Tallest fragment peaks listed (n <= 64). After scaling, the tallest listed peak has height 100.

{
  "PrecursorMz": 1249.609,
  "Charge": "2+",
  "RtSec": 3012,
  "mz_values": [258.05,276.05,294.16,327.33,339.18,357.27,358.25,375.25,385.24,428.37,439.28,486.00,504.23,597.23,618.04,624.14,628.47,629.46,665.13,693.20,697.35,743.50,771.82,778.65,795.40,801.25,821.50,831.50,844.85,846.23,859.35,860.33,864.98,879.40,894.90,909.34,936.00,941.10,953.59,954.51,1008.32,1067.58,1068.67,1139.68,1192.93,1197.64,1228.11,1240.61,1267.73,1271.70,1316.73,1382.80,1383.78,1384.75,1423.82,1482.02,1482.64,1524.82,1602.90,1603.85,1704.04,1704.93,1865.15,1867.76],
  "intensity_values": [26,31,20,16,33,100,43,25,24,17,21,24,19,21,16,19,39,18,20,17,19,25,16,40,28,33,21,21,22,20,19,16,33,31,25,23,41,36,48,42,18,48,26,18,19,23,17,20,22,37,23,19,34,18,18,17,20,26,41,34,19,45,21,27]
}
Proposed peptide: EQVM[+15.9949]QYTGYDSLNPIDSLAPIK
Confidence: 99%
Modifications: oxidation on M4; Chemical formula: C110H172N26O38S; Share of listed intensity explained: 36%; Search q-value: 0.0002; Species: Ruminiclostridium cellulolyticum
Peaks accounted for:
  357.27 y(3) or b(3)
  953.59 y(9)
  1067.58 y(10)
  1602.90 y(15)
  628.47 y(6)
  1603.85 y(15) 13C
  339.18 b(3)-H2O
  879.40 b(7)-NH3
  795.40 b(6)
  1068.67 y(10) 13C
  258.05 b(2)
  743.50 y(7)
  1267.73 y(12)
  1240.61 precursor-H2O++
  1704.04 y(16)
  504.23 b(4)
  1382.80 y(13)
  629.46 y(6) 13C
  428.37 y(4)

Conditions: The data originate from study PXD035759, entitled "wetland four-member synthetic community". Conditions of this sample: organism: Ruminiclostridium cellulolyticum + Desulfovibrio vulgaris + Methanospirillum hungatei + Methanosaeta concilii; strain: H10 + Hildenborough + JF-1 + GP6; material: cells (quad-culture cell pellet); medium: modified VM medium with 10 g/L cellulose. Proteins were digested with trypsin. Fragmentation: HCD; instrument: LTQ Orbitrap Elite. The fragment scans are low resolution (about ±0.5 m/z).